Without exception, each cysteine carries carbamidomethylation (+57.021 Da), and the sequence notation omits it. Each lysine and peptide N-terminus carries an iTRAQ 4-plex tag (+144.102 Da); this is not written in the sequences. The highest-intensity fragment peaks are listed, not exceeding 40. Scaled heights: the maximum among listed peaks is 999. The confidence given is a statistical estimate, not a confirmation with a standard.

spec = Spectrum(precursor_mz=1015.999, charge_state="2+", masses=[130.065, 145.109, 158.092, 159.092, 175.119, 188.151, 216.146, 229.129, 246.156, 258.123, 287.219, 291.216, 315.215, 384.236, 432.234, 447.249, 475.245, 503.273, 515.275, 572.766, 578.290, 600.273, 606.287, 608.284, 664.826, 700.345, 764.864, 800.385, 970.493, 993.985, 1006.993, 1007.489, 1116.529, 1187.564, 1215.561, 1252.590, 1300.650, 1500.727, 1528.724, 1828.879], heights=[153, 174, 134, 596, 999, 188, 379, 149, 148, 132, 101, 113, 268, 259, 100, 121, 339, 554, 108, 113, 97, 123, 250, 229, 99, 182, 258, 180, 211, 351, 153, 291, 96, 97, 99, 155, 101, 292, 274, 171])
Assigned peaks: y1 175.119 | y2 246.156 | y3 432.234 | y4 503.273 | b1 216.146 | b2 315.215 | b3 475.245 | b4 606.287 | b13 1528.724 | y1-NH3 158.092 | y2-NH3 229.129 | a1 188.151 | a2 287.219 | a3 447.249 | a4 578.290 | a13 1500.727 | precursor-H2O^2 1006.993 | precursor-NH3^2 1007.489 | internal AW 258.123 | immonium W 159.092 | tag ion 145.109
Proposed peptide: AVCMLSNTTAIAEAWAR plus a sodium ion in place of a proton (+21.982 Da), site not determined 90%

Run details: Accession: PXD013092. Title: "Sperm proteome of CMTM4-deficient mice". The origin of the sample is Mus musculus. Sample conditions: material: sperm; itraq mix: Cmtm4 knockout and wild type. Proteolytic enzyme: trypsin. For these measurements the instrument was Q Exactive.